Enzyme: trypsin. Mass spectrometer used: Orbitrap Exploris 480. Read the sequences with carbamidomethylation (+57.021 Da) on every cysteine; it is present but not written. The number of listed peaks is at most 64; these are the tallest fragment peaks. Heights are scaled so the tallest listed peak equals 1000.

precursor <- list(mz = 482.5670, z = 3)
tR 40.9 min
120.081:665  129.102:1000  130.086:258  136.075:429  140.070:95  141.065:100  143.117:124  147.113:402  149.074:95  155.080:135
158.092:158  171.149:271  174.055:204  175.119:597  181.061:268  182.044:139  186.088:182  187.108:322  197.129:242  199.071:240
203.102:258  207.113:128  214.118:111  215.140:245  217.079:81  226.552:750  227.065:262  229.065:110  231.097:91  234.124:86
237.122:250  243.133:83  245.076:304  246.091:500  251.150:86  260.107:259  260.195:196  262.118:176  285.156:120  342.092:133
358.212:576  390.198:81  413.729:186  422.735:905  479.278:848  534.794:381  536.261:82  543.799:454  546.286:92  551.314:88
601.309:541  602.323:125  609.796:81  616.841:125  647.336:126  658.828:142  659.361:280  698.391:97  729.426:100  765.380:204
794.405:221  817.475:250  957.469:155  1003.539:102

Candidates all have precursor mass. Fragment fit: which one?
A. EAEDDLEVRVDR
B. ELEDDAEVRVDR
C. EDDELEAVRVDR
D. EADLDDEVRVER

The peptide is EDDELEAVRVDR (C).

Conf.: near certain
Assignments:
- 158.092: y1-NH3
- 175.119: y1
- 217.079: a2
- 227.065: b2-H2O
- 245.076: b2
- 342.092: b3-H2O
- 358.212: y6^2+
- 413.729: y7-H2O^2+
- 422.735: y7^2+
- 479.278: y8^2+
- 534.794: y9-H2O^2+
- 543.799: y9^2+
- 601.309: y10^2+
- 658.828: y11^2+
- 698.391: y6-NH3